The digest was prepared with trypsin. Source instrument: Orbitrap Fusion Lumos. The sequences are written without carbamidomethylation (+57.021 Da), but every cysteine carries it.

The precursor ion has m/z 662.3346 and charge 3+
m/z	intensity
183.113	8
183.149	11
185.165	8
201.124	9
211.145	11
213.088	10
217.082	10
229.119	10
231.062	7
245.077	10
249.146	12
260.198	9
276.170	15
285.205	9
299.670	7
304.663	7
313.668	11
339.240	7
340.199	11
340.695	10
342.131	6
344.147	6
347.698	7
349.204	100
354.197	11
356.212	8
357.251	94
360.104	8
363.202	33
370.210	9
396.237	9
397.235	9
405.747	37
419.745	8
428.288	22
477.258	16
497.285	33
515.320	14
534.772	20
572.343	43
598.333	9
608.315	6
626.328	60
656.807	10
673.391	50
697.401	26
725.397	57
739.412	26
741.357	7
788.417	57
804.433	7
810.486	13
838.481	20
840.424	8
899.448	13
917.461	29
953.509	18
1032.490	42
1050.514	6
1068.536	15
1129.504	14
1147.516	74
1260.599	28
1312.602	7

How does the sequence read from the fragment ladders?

The precursor's neutral mass is 1983.982 Da, given m/z 662.3346 and charge 3+.

y ladder from the C-terminus, baseline water + proton = 19.018:
y2 260.198: +241.180 = perhaps K + L/I (order unknown)
y3 357.251: +97.053 = P
y4 428.288: +71.037 = A
y5 515.320: +87.032 = S
y6 572.343: +57.023 = G
y7 673.391: +101.048 = T
y8 788.417: +115.026 = D
y9 917.461: +129.044 = E
y10 1032.490: +115.029 = D
y11 1147.516: +115.026 = D
y12 1260.599: +113.083 = L/I
From the last y ion up to MH+: 724.39 = residues not identified by this step

b ladder as read from the N-terminus, with a proton (1.007) as the base:
b2 285.205: +284.198 = perhaps K + R (order unknown)
b4 497.285: +212.080 = perhaps D + P (order unknown)
b5 626.328: +129.043 = E
b6 725.397: +99.069 = V
b7 838.481: +113.084 = L/I
b8 953.509: +115.028 = D
b9 1068.536: +115.027 = D
b11 1312.602: +244.066 = perhaps D + E (order unknown)

Together the steps give [gap 284.198][gap 212.080]EVLDDEDTGSAP[gap 241.180], with each open stretch written as its mass. Read L as L or I.

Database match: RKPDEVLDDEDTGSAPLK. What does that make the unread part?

RK accounts for the 284.198 gap (calc. 284.196).
PD accounts for the 212.080 gap (calc. 212.080).
LK accounts for the 241.180 gap (calc. 241.179).
Peptide mass: 1983.975 Da (calculated).

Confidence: high
Peaks accounted for: 183.149: int PL-CO, 201.124: int EV-CO, 211.145: int PL, 213.088: int PD, 217.082: int DT, 229.119: int EV, 231.062: int DD, 245.077: int DE, 249.146: b4++, 260.198: y2+, 285.205: b2+, 304.663: b5-H2O++, 313.668: b5++, 339.240: y3-H2O+, 342.131: int PDE, 344.147: int DEV, 354.197: b6-H2O++, 357.251: y3+, 360.104: int DDE, 363.202: b6++, 419.745: b7++, 428.288: y4+, 477.258: b8++, 497.285: b4+, 515.320: y5+, 534.772: b9++, 572.343: y6+, 598.333: a5+, 608.315: b5-H2O+, 626.328: b5+, 656.807: b11++, 673.391: y7+, 697.401: a6+, 725.397: b6+, 788.417: y8+, 810.486: a7+, 838.481: b7+, 899.448: y9-H2O+, 917.461: y9+, 953.509: b8+, 1032.490: y10+, 1068.536: b9+, 1129.504: y11-H2O+, 1147.516: y11+, 1260.599: y12+, 1312.602: b11+